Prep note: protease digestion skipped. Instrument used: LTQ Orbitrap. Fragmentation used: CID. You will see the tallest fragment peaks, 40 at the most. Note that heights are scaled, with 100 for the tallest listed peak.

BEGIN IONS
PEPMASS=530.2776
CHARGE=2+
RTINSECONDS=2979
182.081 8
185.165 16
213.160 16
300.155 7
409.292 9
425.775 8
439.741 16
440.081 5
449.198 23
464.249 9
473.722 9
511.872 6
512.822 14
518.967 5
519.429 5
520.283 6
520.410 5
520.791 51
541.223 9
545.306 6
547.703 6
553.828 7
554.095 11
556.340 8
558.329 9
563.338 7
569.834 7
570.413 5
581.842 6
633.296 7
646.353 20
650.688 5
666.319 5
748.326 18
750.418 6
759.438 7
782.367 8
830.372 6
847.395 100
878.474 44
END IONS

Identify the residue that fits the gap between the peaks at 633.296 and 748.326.
The gap is 115.030, which matches aspartate (D), residue mass 115.027.

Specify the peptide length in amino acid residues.
Residue count: 9.

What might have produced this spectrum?
LVVDSHVQY - secure, 99%

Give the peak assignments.
847.395 (y7) | 878.474 (b8) | 748.326 (y6) | 213.160 (b2) | 185.165 (a2) | 439.741 (b8++) | 182.081 (y1) | 633.296 (y5) | 750.418 (b7) | 830.372 (y7-NH3)

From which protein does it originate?
Pre-mRNA-processing-splicing factor 8 (PRPF8, Q6P2Q9), residues 556 to 564.

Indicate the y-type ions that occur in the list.
y1, y5, y6 and y7.

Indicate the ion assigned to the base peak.
Peak m/z 847.395 -> y7: the last 7 residues (VDSHVQY), charge 1+.